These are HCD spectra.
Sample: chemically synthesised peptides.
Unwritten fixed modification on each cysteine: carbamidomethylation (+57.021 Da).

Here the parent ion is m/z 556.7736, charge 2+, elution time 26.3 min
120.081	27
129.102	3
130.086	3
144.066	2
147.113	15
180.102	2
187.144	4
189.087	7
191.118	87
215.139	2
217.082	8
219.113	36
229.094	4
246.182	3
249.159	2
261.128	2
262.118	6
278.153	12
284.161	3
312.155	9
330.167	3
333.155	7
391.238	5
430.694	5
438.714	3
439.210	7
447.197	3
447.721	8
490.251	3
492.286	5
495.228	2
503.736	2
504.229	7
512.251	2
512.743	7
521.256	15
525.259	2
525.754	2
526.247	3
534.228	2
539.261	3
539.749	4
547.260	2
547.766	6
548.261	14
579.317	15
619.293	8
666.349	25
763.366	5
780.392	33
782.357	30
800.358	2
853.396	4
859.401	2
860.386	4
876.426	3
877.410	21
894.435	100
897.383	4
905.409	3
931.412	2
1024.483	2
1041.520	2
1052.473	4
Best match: AFNNSSTLMK
Estimated probability: 99%
Modified residues: none
Elemental formula: C47H77N13O16S
Calculated mass: 1111.5332 Da
Precursor error: -0.5 ppm
Intensity explained: 79%
Cleavages seen: 9 of 9
Stretches of unproven order: none
Peak annotations:
imm. F 120.081
y1-H2O 129.102
y1-NH3 130.086
y1 147.113
internal-TL-CO 187.144
internal-ST 189.087
a2 191.118
internal-TL 215.139
b2 219.113
internal-NN 229.094
y2-NH3 261.128
internal-FN 262.118
y2 278.153
b3 333.155
y3 391.238
y8-H2O++ 438.714
y8-NH3++ 439.210
b4 447.197
y8++ 447.721
y4 492.286
y9-H2O++ 512.251
y9-NH3++ 512.743
y9++ 521.256
b5 534.228
parent-H2O++ 547.766
parent-NH3++ 548.261
y5 579.317
y6 666.349
y7-NH3 763.366
y7 780.392
y8-H2O 876.426
y8-NH3 877.410
y8 894.435
y9-NH3 1024.483